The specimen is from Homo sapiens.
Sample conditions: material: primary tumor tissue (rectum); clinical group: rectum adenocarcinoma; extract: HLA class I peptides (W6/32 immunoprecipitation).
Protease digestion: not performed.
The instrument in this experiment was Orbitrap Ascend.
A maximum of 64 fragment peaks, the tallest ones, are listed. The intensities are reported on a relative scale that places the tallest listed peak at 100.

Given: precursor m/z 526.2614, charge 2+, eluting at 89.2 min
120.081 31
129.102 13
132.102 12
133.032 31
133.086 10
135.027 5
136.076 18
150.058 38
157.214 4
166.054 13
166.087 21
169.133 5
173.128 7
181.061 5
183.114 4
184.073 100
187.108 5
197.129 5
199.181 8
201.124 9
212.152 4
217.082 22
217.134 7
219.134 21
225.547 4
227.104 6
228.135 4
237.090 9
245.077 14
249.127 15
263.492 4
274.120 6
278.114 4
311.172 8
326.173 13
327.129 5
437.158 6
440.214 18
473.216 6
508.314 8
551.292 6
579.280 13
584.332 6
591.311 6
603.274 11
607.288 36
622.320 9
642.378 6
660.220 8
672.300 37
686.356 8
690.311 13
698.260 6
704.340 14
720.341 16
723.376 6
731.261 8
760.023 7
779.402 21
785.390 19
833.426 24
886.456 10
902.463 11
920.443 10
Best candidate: NPVEYSIVM
Certainty: confident, 99%
Could also be: -
Elemental formula: C47H74N10O15S | Calculated monoisotopic mass: 1050.5056 Da | Protein: Sphingomyelin phosphodiesterase 4 (SMPD4, Q9NXE4) | Protein positions: 115-123 | Taxon: Homo sapiens
Annotated peaks: 150.058 is y1; 672.300 is b6-H2O; 785.390 is b7-H2O; 440.214 is b4; 136.076 is imm(Y); 249.127 is y2; 326.173 is PVE internal; 690.311 is b6; 603.274 is b5; 902.463 is b8; 311.172 is b3